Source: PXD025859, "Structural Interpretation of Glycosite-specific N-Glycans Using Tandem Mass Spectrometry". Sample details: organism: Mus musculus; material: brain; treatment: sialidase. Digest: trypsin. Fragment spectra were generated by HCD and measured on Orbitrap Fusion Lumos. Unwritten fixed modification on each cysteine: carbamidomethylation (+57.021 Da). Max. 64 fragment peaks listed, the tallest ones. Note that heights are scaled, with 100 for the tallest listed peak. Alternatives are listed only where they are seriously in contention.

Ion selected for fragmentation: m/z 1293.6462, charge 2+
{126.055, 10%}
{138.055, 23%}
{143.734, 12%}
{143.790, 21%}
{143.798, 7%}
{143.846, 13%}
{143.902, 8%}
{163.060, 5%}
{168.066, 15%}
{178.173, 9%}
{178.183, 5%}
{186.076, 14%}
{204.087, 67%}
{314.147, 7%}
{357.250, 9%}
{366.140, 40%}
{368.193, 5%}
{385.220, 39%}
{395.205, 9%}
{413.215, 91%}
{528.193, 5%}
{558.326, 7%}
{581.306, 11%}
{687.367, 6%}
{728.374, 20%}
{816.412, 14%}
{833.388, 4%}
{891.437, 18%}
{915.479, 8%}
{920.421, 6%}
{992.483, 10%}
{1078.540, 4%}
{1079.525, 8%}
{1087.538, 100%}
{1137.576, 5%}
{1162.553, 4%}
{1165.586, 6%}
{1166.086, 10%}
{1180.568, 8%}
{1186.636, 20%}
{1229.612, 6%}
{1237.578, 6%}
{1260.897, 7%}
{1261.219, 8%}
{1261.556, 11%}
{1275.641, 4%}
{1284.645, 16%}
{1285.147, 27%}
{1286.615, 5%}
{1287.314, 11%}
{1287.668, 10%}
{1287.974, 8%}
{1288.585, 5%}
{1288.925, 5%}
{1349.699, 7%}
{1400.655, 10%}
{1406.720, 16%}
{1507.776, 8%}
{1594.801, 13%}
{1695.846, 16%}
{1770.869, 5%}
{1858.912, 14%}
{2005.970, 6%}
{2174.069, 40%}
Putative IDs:
1) AGGAGVPAFYTSTGYGTLVQ(+0.98)EGGSPIK [99%]
Mods: deamidation on Q20 | Chemical formula: C116H176N28O39 | Calculated monoisotopic mass: 2585.2649 Da | Share of listed intensity explained: 63% | Backbone bonds with an ion: 17 of 26 | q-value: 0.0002 | Measured neutral mass: 2585.278 Da | Stretches of unproven order: A1-G2, G3-A4, P7-A8, G16-L18, G22-S24, P25-K27
Peak assignments:
{126.055, 10%} (?)
{138.055, 23%} (?)
{143.734, 12%} (?)
{143.790, 21%} (?)
{143.798, 7%} (?)
{143.846, 13%} (?)
{143.902, 8%} (?)
{163.060, 5%} (?)
{168.066, 15%} (?)
{178.173, 9%} (?)
{178.183, 5%} (?)
{186.076, 14%} (?)
{204.087, 67%} (?)
{314.147, 7%} (b5)
{357.250, 9%} (y3)
{366.140, 40%} (?)
{368.193, 5%} (?)
{385.220, 39%} (a6)
{395.205, 9%} (b6-H2O)
{413.215, 91%} (b6)
{528.193, 5%} (?)
{558.326, 7%} (y6)
{581.306, 11%} (b8)
{687.367, 6%} (y7)
{728.374, 20%} (b9)
{816.412, 14%} (y8)
{833.388, 4%} (?)
{891.437, 18%} (b10)
{915.479, 8%} (y9)
{920.421, 6%} (?)
{992.483, 10%} (b11)
{1078.540, 4%} (y21-H2O^2)
{1079.525, 8%} (b12)
{1087.538, 100%} (y21^2)
{1137.576, 5%} (?)
{1162.553, 4%} (b13-H2O)
{1165.586, 6%} (y23^2)
{1166.086, 10%} (y23^2+i)
{1180.568, 8%} (b13)
{1186.636, 20%} (y12)
{1229.612, 6%} (y25^2)
{1237.578, 6%} (b14)
{1260.897, 7%} (?)
{1261.219, 8%} (?)
{1261.556, 11%} (?)
{1275.641, 4%} (?)
{1284.645, 16%} (p-H2O^2)
{1285.147, 27%} (p-H2O^2+i)
{1286.615, 5%} (?)
{1287.314, 11%} (?)
{1287.668, 10%} (?)
{1287.974, 8%} (?)
{1288.585, 5%} (?)
{1288.925, 5%} (?)
{1349.699, 7%} (y13)
{1400.655, 10%} (b15)
{1406.720, 16%} (y14)
{1507.776, 8%} (y15)
{1594.801, 13%} (y16)
{1695.846, 16%} (y17)
{1770.869, 5%} (b19)
{1858.912, 14%} (y18)
{2005.970, 6%} (y19)
{2174.069, 40%} (y21)